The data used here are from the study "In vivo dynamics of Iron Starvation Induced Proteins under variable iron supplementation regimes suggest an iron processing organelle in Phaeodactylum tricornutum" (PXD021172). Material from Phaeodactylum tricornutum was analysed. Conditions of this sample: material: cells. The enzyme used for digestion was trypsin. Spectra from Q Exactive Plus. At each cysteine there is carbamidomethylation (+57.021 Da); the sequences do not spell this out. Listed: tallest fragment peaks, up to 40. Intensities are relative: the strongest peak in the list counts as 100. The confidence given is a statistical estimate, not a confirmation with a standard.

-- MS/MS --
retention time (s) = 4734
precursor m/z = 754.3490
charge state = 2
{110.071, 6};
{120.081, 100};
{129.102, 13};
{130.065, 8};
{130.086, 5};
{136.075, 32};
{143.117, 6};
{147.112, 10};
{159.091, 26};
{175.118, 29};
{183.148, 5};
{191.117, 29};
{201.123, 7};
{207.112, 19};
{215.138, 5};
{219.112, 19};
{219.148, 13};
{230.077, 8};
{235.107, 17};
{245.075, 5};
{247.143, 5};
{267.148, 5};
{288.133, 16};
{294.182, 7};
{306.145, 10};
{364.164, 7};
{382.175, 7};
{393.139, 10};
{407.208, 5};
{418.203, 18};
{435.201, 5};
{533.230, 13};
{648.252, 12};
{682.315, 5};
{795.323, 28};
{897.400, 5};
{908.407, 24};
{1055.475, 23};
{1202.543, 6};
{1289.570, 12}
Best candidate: AFSFFLFDDQDR (99%)
Modifications: none
Precursor mass error: +3.6 ppm
Bonds covered: 9 of 11
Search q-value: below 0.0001
Source protein: isopentenyl-diphosphate Delta-isomerase (PTTT1_LOCUS11233, A0A8J9S1E4)
Position in protein: 50-61
Precursor neutral mass: 1506.683 Da
Residues whose order the peaks leave open: A1-F2, Q10-D11
Assignments:
mz,ion
175.118,y1
418.203,y3
533.230,y4
648.252,y5
795.323,y6
908.407,y7
1055.475,y8
1202.543,y9
1289.570,y10
219.112,b2
306.145,b3
288.133,b3-H2O
435.201,b4-H2O
191.117,a2
207.112,internal-FS-CO
235.107,internal-FS
364.164,internal-FSF-H2O
382.175,internal-FSF
120.081,Imm-F